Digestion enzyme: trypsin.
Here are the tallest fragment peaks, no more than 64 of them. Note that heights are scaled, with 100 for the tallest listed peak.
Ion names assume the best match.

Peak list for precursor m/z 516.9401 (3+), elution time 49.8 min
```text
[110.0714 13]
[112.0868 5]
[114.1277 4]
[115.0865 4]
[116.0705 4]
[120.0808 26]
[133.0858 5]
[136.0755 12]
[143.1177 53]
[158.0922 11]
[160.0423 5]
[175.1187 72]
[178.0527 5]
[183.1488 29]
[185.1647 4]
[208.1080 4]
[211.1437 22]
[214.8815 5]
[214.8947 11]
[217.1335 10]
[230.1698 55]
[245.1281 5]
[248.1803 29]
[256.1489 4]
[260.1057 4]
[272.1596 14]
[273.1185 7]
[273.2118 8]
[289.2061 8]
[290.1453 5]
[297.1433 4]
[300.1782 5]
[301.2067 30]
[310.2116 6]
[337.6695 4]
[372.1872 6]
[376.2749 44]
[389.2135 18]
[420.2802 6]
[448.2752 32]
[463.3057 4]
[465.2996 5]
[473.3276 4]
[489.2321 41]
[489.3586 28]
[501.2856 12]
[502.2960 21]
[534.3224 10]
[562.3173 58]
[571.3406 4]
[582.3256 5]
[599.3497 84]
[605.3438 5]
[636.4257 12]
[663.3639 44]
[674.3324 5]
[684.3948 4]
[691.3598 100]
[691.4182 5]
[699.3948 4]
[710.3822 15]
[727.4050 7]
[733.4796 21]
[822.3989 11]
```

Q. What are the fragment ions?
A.
R-NH3 immonium	112.0868
F immonium	120.0808
y1-NH3	158.0922
y1	175.1187
internal PI-CO	183.1488
internal PI	211.1437
whole tag	230.1698
internal MQ	260.1057
y2-NH3	273.1185
a1	273.2118
y2	290.1453
y5++	300.1782
b1	301.2067
internal PIV	310.2116
y3-NH3	372.1872
y3	389.2135
a2	420.2802
b2	448.2752
y4	502.2960
a3	534.3224
b3	562.3173
y5-NH3	582.3256
y5	599.3497
a4	663.3639
b4-NH3	674.3324
b4	691.3598
y6-NH3	710.3822
y6	727.4050
b5	822.3989

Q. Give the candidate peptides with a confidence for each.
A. (+229.16)-AFNEMQPIVDR 99%

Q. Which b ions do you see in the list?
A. b1, b2, b3, b4 and b5.

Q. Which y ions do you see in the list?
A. y1, y2, y3, y4, y5 and y6.

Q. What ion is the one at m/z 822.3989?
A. m/z 822.3989 is due to b5, that is, the first 5 residues (AFNEM), charge 1+.